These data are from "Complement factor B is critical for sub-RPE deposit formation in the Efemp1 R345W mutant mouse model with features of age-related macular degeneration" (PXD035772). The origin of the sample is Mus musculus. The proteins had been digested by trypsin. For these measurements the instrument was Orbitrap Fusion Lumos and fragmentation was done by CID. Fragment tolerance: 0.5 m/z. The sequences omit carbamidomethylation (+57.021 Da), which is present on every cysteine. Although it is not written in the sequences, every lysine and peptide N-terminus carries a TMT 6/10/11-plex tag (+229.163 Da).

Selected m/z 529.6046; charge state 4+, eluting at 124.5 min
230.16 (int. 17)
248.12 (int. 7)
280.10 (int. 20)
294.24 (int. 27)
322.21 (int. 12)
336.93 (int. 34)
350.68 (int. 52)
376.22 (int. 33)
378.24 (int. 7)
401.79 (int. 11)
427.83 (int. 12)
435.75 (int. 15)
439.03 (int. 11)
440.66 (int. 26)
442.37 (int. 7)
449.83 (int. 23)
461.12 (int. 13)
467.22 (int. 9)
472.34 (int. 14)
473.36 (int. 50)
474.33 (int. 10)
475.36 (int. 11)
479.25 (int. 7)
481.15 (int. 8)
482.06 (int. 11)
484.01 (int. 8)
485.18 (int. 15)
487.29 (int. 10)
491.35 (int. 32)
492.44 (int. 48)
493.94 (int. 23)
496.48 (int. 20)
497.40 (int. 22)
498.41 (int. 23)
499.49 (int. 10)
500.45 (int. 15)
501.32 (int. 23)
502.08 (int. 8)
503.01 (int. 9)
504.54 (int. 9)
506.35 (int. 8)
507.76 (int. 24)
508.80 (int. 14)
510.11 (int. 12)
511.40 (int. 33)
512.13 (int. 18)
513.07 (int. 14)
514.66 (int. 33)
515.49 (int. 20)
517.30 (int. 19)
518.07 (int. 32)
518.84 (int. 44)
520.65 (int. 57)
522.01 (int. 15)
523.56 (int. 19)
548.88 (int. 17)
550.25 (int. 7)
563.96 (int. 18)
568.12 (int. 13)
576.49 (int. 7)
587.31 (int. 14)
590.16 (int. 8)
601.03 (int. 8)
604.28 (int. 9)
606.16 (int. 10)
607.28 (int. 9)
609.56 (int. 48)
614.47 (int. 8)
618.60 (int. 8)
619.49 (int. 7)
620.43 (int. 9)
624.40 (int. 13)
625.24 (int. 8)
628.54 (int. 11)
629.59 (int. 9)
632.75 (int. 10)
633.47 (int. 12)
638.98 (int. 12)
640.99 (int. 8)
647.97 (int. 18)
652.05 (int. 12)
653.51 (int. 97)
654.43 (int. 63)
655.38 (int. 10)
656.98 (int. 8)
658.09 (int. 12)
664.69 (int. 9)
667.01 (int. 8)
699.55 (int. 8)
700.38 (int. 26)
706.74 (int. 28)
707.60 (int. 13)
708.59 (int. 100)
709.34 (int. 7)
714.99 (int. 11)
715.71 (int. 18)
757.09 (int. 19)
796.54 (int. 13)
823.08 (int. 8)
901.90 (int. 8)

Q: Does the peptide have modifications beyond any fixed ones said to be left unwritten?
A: Nope.

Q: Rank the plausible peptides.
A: KIPTPAPRPLLPK
Confidence in the match: 0.95
Alternative assignments: none in contention

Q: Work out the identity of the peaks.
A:
- y(1), 376.22
- y(2), 473.36
- y(4), 699.55
- y(5), 796.54
- y(9)++, 609.56
- y(11)++, 708.59
- b(1), 587.31
- b(2)++ or y(7)+++, 350.68
- y(2) M+1, 474.33